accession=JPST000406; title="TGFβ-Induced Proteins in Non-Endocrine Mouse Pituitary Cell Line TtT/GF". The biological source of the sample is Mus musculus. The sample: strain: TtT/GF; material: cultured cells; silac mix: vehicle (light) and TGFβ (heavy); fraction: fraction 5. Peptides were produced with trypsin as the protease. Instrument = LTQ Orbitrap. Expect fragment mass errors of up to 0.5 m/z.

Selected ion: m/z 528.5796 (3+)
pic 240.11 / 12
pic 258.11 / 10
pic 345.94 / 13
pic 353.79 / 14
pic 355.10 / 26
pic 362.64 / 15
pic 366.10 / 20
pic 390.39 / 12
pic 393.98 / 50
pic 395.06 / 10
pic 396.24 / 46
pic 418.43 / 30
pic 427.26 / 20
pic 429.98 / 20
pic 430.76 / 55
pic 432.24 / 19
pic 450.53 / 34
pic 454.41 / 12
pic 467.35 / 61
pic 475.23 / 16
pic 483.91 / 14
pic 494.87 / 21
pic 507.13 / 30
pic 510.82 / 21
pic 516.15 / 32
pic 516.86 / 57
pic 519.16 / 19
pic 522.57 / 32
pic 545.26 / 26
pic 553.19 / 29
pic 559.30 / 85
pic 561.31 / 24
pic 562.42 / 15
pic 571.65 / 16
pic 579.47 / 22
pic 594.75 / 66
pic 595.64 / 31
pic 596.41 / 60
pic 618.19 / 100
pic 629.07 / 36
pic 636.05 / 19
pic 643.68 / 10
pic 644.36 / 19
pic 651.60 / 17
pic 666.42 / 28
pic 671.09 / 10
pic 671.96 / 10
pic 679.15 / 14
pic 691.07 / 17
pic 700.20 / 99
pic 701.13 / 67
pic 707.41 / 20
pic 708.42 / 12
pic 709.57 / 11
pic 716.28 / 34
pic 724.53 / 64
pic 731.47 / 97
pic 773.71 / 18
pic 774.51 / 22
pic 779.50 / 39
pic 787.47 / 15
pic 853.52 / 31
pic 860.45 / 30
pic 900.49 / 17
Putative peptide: HMMAFIEQEANEK(+6.02), 0.99
PTMs: a heavy SILAC label on K13; Molecular formula: C61[13C]6H104N18O22S2; Calculated monoisotopic mass: 1582.7215 Da; Bond coverage: 7 of 12; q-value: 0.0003
Fragment annotation: 396.24 = y(3), 427.26 = y(7) 2+, 430.76 = b(7) 2+, 467.35 = y(4), 483.91 = y(8) 2+, 494.87 = b(8) 2+, 559.30 = b(9) 2+, 594.75 = b(10) 2+, 596.41 = y(5), 618.19 = b(5), 707.41 = b(12)-H2O 2+ or y(6)-NH3, 716.28 = b(12) 2+, 731.47 = b(6), 853.52 = y(7), 860.45 = b(7)